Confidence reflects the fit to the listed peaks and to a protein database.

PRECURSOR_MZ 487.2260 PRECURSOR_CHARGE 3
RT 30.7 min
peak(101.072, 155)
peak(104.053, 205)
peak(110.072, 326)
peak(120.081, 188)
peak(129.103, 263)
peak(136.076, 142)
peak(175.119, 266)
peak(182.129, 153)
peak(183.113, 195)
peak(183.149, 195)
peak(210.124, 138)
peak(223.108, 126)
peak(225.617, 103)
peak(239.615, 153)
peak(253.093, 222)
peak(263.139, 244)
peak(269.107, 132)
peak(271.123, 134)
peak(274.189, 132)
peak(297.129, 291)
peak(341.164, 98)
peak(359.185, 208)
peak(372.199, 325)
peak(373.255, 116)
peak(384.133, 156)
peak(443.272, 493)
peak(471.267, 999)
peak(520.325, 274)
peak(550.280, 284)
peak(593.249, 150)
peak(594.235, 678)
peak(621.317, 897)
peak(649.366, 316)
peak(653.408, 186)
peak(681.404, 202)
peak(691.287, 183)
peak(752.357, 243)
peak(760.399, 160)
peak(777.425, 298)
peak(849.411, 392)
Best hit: QVMHDPMAMRPF (secure, 99%)
Mods: none
Error: -0.6 ppm
Share of listed intensity explained: 51%
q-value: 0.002
Order not shown by the fragments: Q1-D5, P11-F12
Interpreted peaks: 263.139 -> y_2; 210.124 -> y_3^2; 550.280 -> y_4; 621.317 -> y_5; 752.357 -> y_6; 849.411 -> y_7; 341.164 -> b_3-18; 239.615 -> b_4-18^2; 593.249 -> b_5-18; 594.235 -> b_5-17; 297.129 -> b_5-18^2; 691.287 -> b_6-17; 101.072 -> a_1; 253.093 -> int HD; 269.107 -> int MH; 359.185 -> int AMR; 384.133 -> int MHD; 104.053 -> immonium M; 110.072 -> immonium H; 120.081 -> immonium F

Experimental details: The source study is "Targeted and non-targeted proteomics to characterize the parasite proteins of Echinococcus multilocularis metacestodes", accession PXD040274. In terms of species, the sample is from Echinococcus multilocularis. Sample details: material: metacestode vesicle tissue; method: nanoLC C18, Q Exactive, data-dependent label-free. Proteins were cut into peptides with trypsin. Frag. method: HCD.